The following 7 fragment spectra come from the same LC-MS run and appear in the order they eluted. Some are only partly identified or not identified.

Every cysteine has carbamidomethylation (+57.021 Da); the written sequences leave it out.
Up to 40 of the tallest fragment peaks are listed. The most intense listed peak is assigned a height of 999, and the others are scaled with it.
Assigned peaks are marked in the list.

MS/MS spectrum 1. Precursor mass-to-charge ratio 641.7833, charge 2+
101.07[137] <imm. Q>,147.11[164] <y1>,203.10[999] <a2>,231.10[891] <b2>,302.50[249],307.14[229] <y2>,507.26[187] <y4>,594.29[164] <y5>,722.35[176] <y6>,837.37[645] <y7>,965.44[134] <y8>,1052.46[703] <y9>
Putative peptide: TESQDQSSLCK
Confidence: 0.99
Chemical formula: C49H83N15O23S
Monoisotopic mass: 1281.5507 Da
Precursor error: +1.1 ppm
Matched intensity: 95%
Backbone bonds with an ion: 8 of 10
Neutral mass: 1281.552 Da
Order not shown by the fragments: T1-E2, S8-L9

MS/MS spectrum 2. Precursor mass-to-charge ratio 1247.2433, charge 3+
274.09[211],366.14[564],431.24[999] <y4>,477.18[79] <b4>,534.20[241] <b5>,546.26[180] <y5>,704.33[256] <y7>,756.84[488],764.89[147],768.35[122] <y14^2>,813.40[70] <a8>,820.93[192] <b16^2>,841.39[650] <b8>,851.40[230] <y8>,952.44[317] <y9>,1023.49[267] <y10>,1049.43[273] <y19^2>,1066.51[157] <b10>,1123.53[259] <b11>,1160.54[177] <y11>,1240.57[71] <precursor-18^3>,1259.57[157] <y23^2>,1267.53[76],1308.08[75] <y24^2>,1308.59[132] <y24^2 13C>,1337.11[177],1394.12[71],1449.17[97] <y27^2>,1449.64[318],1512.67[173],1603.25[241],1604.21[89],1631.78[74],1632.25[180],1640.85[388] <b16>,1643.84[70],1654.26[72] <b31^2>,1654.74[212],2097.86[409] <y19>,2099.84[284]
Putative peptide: DHSHGPPLPQGPPPLLPMSCSSCQHATFGTN(+0.98)GAQR isolated at M+2
Confidence: 0.90
Chemical formula: C158H241N49O51S3
Monoisotopic mass: 3736.6933 Da
Matched intensity: 63%
Backbone bonds with an ion: 15 of 34
Neutral mass: 3738.708 Da (M+2 peak)
Order not shown by the fragments: D1-H4, P6-L8, P9-Q10, P13-L16, P17-S21, S22-Q24, G29-T30, G32-R35

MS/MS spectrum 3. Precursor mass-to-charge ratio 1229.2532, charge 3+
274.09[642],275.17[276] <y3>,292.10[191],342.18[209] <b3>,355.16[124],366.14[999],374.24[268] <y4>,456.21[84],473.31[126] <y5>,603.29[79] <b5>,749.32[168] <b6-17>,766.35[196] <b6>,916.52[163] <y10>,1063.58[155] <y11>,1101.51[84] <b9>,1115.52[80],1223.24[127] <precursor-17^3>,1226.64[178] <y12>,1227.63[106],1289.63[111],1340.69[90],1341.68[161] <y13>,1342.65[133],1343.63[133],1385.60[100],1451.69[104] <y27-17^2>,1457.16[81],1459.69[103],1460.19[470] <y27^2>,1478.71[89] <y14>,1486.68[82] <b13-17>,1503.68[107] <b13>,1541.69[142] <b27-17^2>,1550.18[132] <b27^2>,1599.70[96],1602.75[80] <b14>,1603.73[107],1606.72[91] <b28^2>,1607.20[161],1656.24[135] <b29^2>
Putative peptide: NVQFNYPHTSVTDVTQNNFHN(+0.98)YFGGSEIVVAGK isolated at M+1
Confidence: 0.85
Chemical formula: C165H238N44O53
Monoisotopic mass: 3683.7281 Da
Matched intensity: 52%
Backbone bonds with an ion: 15 of 32
Neutral mass: 3684.738 Da (M+1 peak)
Order not shown by the fragments: N1-Q3, F4-N5, P7-T9, S10-D13, T15-F19, G24-E27, A31-K33

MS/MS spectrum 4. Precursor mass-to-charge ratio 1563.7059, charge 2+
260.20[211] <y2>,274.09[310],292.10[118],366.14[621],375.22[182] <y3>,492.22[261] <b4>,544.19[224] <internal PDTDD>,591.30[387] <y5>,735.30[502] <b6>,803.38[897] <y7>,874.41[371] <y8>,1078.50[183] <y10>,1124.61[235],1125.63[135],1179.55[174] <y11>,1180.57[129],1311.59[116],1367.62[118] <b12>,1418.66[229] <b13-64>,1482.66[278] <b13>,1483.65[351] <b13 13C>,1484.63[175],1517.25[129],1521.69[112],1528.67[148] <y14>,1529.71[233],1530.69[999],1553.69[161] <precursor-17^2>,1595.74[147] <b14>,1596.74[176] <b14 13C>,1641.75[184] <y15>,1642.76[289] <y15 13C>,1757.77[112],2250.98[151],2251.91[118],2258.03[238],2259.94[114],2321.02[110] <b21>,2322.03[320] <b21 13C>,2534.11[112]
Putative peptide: YRGDQDATM(+15.99)SILDISMMTGFAPDTDDLK isolated at M+3
Confidence: 0.90
Chemical formula: C131H207N33O49S3
Monoisotopic mass: 3122.3883 Da
Matched intensity: 59%
Backbone bonds with an ion: 12 of 27
Neutral mass: 3125.397 Da (M+3 peak)
Order not shown by the fragments: Y1-D4, Q5-D6, A7-L12, S15-M17, G19-F20, P22-D23, T24-D25, L27-K28

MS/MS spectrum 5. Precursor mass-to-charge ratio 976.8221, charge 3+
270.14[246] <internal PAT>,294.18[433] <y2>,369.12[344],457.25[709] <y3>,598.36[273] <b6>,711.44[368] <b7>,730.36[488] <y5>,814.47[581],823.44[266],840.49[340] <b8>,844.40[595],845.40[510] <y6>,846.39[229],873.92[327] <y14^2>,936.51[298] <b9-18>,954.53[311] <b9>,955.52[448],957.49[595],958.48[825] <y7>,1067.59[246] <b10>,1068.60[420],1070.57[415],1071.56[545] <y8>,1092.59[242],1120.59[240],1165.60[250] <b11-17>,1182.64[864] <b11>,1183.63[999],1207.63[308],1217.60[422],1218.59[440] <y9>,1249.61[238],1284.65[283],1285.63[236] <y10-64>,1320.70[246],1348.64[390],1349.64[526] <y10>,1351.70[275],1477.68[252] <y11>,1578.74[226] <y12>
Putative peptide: GLIKDALENIDPATQMM(+15.99)ILN(+0.98)CIYFK
Confidence: 0.55
Other possibilities: GLIKDALENIDPATQ(+0.98)MM(+15.99)ILNCIYFK, probability 0.35; GLIKDALEN(+0.98)IDPATQMM(+15.99)ILNCIYFK, probability 0.05
Neutral mass: 2927.444 Da

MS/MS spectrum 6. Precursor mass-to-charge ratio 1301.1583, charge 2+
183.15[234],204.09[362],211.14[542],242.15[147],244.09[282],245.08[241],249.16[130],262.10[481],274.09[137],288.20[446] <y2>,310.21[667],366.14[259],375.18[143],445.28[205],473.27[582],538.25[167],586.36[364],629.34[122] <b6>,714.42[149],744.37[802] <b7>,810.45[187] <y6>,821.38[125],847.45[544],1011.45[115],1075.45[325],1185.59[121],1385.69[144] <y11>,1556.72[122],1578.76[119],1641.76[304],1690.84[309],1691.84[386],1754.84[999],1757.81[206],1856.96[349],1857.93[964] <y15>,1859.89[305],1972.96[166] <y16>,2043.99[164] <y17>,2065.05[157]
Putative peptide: KGICVADPFEVTVMQ(+0.98)DFFIDLR
Confidence: 0.45
Neutral mass: 2600.302 Da

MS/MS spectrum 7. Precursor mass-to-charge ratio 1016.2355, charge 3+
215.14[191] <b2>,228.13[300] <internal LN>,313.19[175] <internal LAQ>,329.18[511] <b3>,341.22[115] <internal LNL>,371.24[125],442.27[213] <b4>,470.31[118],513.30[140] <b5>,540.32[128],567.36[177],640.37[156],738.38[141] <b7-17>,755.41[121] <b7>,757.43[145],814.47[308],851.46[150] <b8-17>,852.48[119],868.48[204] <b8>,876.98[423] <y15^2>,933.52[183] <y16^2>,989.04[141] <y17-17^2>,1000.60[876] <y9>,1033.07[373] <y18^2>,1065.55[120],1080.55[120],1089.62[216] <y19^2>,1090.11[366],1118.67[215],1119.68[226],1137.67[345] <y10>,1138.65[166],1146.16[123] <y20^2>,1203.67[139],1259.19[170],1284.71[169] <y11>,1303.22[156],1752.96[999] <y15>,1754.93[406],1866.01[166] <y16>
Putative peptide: TLNLAQNLLAQLPEELFHPLTSLQTLK isolated at M+1
Confidence: 0.50
Other possibilities: TLNLAQN(+0.98)LLAQLPEELFHPLTSLQTLK, probability 0.15; TLNLAQNLLAQ(+0.98)LPEELFHPLTSLQTLK, probability 0.15
Neutral mass: 3045.685 Da (M+1 peak)

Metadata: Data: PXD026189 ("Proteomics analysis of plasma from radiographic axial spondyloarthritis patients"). Sampled organism(s): Homo sapiens. Recorded for this sample: material: depleted plasma; treatment: adalimumab; clinical group: axial spondyloarthritis, non-responder. The sample was digested using trypsin. Spectra were acquired on Q Exactive HF.